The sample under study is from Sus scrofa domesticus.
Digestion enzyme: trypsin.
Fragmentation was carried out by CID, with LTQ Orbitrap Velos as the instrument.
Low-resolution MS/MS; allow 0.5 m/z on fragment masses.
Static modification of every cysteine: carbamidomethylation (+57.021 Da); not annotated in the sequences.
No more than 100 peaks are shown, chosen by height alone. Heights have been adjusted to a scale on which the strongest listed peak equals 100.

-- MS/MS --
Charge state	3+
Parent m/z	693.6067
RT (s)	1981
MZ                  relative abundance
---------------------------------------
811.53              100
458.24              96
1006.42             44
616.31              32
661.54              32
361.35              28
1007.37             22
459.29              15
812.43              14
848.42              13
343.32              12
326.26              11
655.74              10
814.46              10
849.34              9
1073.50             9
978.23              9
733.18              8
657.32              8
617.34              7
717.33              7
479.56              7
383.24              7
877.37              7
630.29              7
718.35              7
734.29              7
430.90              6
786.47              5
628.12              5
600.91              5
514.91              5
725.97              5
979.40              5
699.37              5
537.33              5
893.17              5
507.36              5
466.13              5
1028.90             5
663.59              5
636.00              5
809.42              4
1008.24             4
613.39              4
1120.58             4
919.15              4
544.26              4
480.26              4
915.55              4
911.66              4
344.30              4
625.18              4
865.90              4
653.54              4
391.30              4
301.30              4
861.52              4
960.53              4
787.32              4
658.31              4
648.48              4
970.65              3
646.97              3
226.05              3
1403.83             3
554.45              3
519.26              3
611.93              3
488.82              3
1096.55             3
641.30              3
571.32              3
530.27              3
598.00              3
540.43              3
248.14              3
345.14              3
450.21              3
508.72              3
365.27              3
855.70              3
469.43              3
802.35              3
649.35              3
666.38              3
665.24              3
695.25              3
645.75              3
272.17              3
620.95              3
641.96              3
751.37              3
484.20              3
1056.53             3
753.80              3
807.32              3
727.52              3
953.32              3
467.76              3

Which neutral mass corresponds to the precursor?
That works out to 2077.798 Da: (m/z − 1.00728) × 3.

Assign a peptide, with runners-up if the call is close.
[Gln->pyro-Glu]-QRDCSSCEPKDCDWRP 0.99

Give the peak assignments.
365.27 is b3-H2O; 383.24 is b3; 458.24 is y3; 459.29 is y3 isotope; 537.33 is y8++; 616.31 is b10++; 630.29 is b5; 655.74 is b15+++; 717.33 is b6; 733.18 is y5; 753.80 is b12++; 811.53 is b13++; 848.42 is y6; 849.34 is y6 isotope; 877.37 is b7; 1006.42 is b8; 1007.37 is b8 isotope; 1073.50 is y8